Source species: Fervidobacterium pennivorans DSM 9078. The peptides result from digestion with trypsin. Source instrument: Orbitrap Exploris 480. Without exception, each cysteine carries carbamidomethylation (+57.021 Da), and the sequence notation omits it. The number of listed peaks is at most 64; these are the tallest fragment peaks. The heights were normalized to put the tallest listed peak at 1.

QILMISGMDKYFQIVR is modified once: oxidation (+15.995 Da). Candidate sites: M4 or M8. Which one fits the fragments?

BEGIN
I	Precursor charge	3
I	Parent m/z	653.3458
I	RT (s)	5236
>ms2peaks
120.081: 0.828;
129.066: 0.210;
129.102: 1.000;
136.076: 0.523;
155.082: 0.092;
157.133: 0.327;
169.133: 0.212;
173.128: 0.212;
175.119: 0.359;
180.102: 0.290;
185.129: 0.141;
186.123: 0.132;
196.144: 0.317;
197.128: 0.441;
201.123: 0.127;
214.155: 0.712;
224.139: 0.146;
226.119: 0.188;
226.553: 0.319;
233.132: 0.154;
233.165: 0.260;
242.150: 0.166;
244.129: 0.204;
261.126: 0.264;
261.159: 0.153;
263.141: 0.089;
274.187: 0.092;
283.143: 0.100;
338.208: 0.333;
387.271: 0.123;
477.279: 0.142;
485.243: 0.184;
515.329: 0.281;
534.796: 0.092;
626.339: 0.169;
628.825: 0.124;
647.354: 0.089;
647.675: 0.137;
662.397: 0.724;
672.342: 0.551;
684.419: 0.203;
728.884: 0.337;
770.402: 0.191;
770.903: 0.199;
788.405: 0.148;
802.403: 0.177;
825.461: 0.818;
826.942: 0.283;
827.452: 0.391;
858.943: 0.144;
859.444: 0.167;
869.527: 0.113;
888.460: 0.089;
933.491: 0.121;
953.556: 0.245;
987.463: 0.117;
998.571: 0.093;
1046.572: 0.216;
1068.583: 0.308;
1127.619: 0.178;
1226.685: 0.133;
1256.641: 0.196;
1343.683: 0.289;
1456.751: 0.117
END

The modification sits at M4, so the peptide is QILM[Oxidation]ISGMDKYFQIVR. Evidence: y11^2+ at 672.342, y12^2+ at 728.884 and y11 at 1343.683. Fits M4. Does not fit M8.

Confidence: almost certain
Ion assignments: 175.119 y1 +R; 274.187 y2 +V; 387.271 y3 +I; 515.329 y4 +Q; 662.397 y5 +F; 825.461 y6 +Y; 953.556 y7 +K; 477.279 y7^2+; 1068.583 y8 +D; 534.796 y8^2+; 1256.641 y10 +GM; 628.825 y10^2+; 1343.683 y11 +S; 672.342 y11^2+; 1456.751 y12 +I; 728.884 y12^2+; 802.403 y13^2+ +M[Oxidation]; 858.943 y14^2+ +L; 242.150 b2 +QI; 770.402 y13-CH4SO^2+; 826.942 y14-CH4SO^2+; 224.139 b2-H2O; 338.208 b3-NH3; 485.243 b4-NH3; 987.463 b9-H2O; 214.155 a2; 647.675 precursor-NH3^3+; 173.128 internal IS-CO; 201.123 internal IS; 233.132 internal LM[Oxidation]-CO; 244.129 internal DK; 261.126 internal LM[Oxidation]; 120.081 imm F; 136.076 imm Y; 770.903 y13-CH4SO^2+ iso1; 859.444 y14^2+ iso1
Likely co-fragmented peptide: ALSISMMVEEGKPIIWR [z=3] - 185.129 b2; 684.419 y5; 998.571 y8; 1127.619 y9; 1226.685 y10